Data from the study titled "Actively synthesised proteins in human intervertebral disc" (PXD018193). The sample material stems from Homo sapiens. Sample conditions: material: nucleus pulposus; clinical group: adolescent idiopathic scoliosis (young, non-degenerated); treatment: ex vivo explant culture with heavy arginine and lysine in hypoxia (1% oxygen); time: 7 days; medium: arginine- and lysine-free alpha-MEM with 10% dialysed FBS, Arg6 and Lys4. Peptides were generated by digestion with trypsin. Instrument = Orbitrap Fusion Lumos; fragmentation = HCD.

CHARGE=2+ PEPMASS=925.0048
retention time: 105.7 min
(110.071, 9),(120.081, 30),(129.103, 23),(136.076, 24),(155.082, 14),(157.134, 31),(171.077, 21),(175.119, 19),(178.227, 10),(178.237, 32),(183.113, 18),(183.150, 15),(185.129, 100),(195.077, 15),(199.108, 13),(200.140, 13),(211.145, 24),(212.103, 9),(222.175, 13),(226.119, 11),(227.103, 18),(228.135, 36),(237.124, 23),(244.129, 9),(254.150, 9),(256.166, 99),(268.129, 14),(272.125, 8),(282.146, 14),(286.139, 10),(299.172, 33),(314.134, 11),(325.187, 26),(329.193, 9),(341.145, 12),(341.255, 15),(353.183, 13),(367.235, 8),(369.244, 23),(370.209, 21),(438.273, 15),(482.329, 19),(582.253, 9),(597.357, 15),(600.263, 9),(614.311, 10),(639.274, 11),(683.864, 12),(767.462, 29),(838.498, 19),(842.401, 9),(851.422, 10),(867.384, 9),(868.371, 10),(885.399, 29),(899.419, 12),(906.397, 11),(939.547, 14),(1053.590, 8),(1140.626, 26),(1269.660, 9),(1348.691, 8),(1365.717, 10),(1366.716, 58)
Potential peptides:
* LAALNPESNTAGLDIFAK(+4.03) | 0.95
Molecular formula: C82H129[2H]4N21O27
Bonds covered: 12 of 17
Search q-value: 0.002
Precursor neutral mass: 1847.995 Da
Order not shown by the fragments: L1-A2, L4-N5, G12-L13, I15-F16, A17-K18
Peak identities:
* 222.175 = y2 +AK(+4.03)
* 482.329 = y4 +IF
* 597.357 = y5 +D
* 767.462 = y7 +GL
* 838.498 = y8 +A
* 939.547 = y9 +T
* 1053.590 = y10 +N
* 1140.626 = y11 +S
* 1269.660 = y12 +E
* 1366.716 = y13 +P
* 683.864 = y13^2
* 185.129 = b2 +LA
* 256.166 = b3 +A
* 157.134 = a2
* 199.108 = internal PE-28
* 200.140 = internal LN-28
* 212.103 = internal NP
* 227.103 = internal PE
* 228.135 = internal LN
* 286.139 = internal GLD
* 299.172 = internal ALN
* 314.134 = internal PES
* 325.187 = internal LNP
* 341.145 = internal NPE
* 370.209 = internal AALN
* 600.263 = internal PESNTA
* 120.081 = immonium F